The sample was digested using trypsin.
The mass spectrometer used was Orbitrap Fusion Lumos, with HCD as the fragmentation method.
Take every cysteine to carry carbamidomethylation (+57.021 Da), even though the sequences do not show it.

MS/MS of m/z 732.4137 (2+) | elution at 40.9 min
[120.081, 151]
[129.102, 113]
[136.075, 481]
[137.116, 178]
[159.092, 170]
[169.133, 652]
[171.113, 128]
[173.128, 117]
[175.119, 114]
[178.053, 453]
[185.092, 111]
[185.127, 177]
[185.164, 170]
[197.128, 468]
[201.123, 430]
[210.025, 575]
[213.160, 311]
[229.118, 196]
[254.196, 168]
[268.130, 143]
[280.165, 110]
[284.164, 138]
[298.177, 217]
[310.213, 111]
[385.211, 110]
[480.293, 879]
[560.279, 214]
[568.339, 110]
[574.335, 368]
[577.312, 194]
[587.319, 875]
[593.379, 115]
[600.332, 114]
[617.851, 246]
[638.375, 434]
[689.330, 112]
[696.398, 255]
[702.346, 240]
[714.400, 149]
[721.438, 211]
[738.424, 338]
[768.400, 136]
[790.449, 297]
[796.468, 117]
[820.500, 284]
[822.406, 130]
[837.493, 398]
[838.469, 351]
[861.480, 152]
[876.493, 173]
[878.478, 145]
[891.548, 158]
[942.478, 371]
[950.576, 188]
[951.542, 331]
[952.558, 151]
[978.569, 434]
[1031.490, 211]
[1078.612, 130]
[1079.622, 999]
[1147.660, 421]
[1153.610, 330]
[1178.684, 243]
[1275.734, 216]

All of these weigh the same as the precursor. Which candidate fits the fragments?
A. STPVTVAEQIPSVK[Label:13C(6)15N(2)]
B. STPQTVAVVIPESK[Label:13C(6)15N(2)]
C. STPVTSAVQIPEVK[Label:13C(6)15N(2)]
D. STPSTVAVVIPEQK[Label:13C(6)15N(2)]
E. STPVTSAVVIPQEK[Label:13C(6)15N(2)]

STPVTSAVQIPEVK[Label:13C(6)15N(2)], candidate C. Tally of matched b and y ions: 7 for A, 3 for B, 12 for C, 6 for D and 9 for E.

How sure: almost certain
Ion assignments:
* 137.12 = y1-H2O
* 254.20 = y2
* 268.13 = b3-H2O
* 280.17 = int(TPV-H2O)
* 298.18 = int(TPV)
* 385.21 = b4
* 480.29 = y4
* 593.38 = y5
* 638.38 = y12 2+
* 721.44 = y6
* 820.50 = y7
* 891.55 = y8
* 978.57 = y9
* 1079.62 = y10
* 1178.68 = y11
* 1275.73 = y12